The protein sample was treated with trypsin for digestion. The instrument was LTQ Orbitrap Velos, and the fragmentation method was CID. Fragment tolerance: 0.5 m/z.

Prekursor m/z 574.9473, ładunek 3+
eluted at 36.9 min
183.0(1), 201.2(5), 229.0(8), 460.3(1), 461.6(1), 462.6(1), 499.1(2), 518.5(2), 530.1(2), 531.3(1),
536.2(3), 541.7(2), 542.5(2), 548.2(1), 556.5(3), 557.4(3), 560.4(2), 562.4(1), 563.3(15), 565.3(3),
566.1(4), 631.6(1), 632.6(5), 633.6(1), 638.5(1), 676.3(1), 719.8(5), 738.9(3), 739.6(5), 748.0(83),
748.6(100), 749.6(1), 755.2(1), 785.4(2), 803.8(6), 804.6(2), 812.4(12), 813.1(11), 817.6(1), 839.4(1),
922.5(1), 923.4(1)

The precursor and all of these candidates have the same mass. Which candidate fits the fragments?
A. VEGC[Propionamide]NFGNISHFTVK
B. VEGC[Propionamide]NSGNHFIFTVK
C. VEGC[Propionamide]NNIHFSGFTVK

Option C. Matching b and y ions: 8 for A, 7 for B and 12 for C.

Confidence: probable, 90%
Assigned peaks: {"201.2": "a2", "229.0": "b2", "518.5": "y9^2+", "632.6": "y11^2+", "719.8": "y12^2+", "738.9": "y13-18^2+", "748.0": "y13^2+", "785.4": "y7", "812.4": "y14^2+"}